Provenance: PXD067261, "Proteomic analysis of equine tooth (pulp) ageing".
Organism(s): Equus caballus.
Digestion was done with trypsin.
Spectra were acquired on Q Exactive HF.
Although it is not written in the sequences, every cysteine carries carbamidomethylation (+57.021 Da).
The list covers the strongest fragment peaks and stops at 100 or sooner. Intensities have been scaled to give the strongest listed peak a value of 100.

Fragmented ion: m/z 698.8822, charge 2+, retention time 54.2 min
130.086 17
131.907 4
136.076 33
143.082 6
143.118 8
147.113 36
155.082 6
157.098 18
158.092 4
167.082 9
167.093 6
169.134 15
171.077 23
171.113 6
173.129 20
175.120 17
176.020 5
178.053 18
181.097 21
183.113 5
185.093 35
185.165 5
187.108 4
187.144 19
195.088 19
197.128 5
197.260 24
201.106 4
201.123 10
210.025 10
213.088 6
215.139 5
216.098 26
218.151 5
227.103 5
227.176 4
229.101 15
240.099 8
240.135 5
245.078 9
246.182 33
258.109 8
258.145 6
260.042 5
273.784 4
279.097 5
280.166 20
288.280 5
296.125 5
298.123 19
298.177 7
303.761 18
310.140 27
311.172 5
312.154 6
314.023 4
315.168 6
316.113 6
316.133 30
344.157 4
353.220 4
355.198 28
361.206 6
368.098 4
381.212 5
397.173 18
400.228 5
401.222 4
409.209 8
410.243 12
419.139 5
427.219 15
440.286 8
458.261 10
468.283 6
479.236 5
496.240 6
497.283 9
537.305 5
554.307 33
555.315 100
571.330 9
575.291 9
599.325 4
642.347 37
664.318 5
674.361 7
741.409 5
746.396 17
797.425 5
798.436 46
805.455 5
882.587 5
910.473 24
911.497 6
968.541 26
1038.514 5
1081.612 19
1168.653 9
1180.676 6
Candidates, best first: {"MPSLGIGVSPPDVK": "very high"}
Mods: none; Formula: C62H105N15O19S; Calculated monoisotopic mass: 1395.7432 Da; Matched intensity: 43%; Species: Equus caballus; Residues whose order the peaks leave open: M1-P2, G5-I6
Peak assignments: {"147.113": "y_1", "246.182": "y_2", "361.206": "y_3", "458.261": "y_4", "555.315": "y_5", "642.347": "y_6", "741.409": "y_7", "798.436": "y_8", "968.541": "y_10", "1168.653": "y_12", "229.101": "b_2", "316.133": "b_3", "599.325": "b_6", "130.086": "y_1-NH3", "537.305": "y_5-H2O", "298.123": "b_3-H2O", "201.106": "a_2", "571.330": "a_6", "240.135": "int(SLG-H2O)", "258.145": "int(SLG)", "280.166": "int(PSL-H2O)", "298.177": "int(PSL)", "310.140": "int(PPD)", "312.154": "int(PDV)", "355.198": "int(PSLG)", "381.212": "int(VSPP)", "397.173": "int(SPPD)", "409.209": "int(PPDV)", "468.283": "int(PSLGI)"}